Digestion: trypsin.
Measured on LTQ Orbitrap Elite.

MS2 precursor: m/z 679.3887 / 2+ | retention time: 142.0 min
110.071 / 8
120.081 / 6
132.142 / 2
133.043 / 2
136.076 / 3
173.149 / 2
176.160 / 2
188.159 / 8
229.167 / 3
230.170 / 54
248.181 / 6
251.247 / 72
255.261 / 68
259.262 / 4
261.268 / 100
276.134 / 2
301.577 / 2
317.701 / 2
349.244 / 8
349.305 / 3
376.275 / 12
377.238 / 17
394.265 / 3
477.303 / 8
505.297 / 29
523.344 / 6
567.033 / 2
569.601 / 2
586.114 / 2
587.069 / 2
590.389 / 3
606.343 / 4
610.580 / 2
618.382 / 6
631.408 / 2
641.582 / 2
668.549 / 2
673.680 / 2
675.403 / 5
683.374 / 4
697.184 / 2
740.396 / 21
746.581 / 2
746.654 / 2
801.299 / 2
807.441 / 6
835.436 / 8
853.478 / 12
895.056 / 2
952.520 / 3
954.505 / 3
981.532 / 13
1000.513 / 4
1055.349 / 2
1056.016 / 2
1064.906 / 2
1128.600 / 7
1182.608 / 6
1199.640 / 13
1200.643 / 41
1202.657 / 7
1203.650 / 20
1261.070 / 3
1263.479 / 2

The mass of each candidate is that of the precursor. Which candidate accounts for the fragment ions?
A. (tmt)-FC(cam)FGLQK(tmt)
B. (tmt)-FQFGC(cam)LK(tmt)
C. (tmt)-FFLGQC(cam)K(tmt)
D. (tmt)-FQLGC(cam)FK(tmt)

D - (tmt)-FQLGC(cam)FK(tmt). For the b and y ions, the match counts are 3 for A, 5 for B, 3 for C and 11 for D.

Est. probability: 99%
Fragment matches: 120.081 -> F immonium; 133.043 -> C(cam) immonium; 230.170 -> intact tag; 349.244 -> a1; 376.275 -> y1; 377.238 -> b1; 477.303 -> a2; 505.297 -> b2; 523.344 -> y2; 590.389 -> a3; 618.382 -> b3; 675.403 -> b4; 683.374 -> y3; 740.396 -> y4; 807.441 -> a5; 835.436 -> b5; 853.478 -> y5; 981.532 -> y6